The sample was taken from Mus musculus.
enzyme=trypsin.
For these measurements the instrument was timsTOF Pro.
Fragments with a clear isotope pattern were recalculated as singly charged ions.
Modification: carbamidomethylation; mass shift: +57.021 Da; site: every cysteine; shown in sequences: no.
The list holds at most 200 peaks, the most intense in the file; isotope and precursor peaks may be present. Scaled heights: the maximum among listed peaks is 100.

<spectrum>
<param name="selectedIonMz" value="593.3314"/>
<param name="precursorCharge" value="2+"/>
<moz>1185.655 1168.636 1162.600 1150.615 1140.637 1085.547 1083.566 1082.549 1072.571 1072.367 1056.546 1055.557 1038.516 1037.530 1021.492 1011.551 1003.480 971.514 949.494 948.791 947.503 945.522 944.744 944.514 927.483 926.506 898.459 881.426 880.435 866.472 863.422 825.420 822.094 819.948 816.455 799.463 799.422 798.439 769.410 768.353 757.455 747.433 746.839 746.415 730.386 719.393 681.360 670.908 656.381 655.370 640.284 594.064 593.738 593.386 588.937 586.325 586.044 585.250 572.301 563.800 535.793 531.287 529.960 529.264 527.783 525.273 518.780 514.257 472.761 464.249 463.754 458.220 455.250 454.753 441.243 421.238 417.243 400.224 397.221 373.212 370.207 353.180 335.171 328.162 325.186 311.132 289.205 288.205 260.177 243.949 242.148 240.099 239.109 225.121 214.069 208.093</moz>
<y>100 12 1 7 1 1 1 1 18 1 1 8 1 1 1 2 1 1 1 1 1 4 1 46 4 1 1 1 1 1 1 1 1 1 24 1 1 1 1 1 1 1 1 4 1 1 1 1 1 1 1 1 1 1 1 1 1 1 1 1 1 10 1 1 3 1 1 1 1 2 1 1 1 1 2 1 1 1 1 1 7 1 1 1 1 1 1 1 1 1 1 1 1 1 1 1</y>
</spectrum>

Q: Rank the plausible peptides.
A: IQQAK[+86.0368]NEIR
Est. probability: 0.90

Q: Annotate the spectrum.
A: 1185.66 prec | 944.51 y7 | 816.46 y6 | 1072.57 y8 | 531.29 y4 | 1055.56 y8-NH3 | 370.21 b3 | 945.52 y7 isotope | 927.48 y7-NH3 | 527.78 y8-H2O++ | 464.25 y7-NH3++ | 441.24 b4 | 1011.55 b8 | 472.76 y7++ | 926.51 y7-H2O | 898.46 b7 | 242.15 b2 | 655.37 b5 | 373.21 y5++ | 225.12 b2-NH3 | 798.44 y6-H2O | 417.24 y3 | 799.42 y6-NH3 | 400.22 y3-NH3 | 529.26 int(AK[+86.0368]NE) | 463.75 y7-H2O++ | 514.26 y4-NH3 | 288.21 y2 | 458.22 int(K[+86.0368]NE) | 353.18 b3-NH3 | 769.41 b6 | 881.43 b7-NH3 | 328.16 int(QQA)

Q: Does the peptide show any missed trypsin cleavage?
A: None present.

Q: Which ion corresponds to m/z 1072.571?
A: m/z 1072.571 is due to y8, that is, the last 8 residues (QQAKNEIR), charge 1+.

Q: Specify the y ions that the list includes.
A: y2, y3, y4, y5, y6, y7 and y8.

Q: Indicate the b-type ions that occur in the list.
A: b2, b3, b4, b5, b6, b7 and b8.